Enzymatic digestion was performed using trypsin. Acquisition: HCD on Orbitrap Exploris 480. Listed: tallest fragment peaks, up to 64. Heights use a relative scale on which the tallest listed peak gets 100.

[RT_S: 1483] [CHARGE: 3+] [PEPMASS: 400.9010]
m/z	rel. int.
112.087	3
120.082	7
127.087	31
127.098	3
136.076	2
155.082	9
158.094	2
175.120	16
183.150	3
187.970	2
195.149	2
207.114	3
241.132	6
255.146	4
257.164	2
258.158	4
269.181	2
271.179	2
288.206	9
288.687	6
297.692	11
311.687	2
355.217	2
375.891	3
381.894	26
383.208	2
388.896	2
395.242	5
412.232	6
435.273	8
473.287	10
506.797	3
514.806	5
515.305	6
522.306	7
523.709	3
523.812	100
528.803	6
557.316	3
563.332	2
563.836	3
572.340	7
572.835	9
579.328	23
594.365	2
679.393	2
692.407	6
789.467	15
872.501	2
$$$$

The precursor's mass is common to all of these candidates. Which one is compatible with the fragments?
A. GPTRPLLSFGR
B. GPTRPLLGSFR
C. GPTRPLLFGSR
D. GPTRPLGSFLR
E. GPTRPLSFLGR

GPTRPLGSFLR, option D. b and y ions matched to peaks: 12 for A, 12 for B, 12 for C, 15 for D and 12 for E.

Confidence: high
Peak identities: 112.087: Imm-R-NH3; 120.082: Imm-F; 127.087: a2; 155.082: b2; 158.094: y1-NH3; 175.120: y1; 255.146: b5^2; 258.158: TR internal; 271.179: y2-NH3; 288.206: y2; 311.687: b6^2; 381.894: y10^3; 412.232: b4; 435.273: y3; 473.287: y8^2; 514.806: y9-H2O^2; 515.305: y9-H2O^2+i; 522.306: y4; 523.812: y9^2; 563.332: y10-H2O^2; 572.340: y10^2; 579.328: y5; 679.393: b7; 692.407: y6; 789.467: y7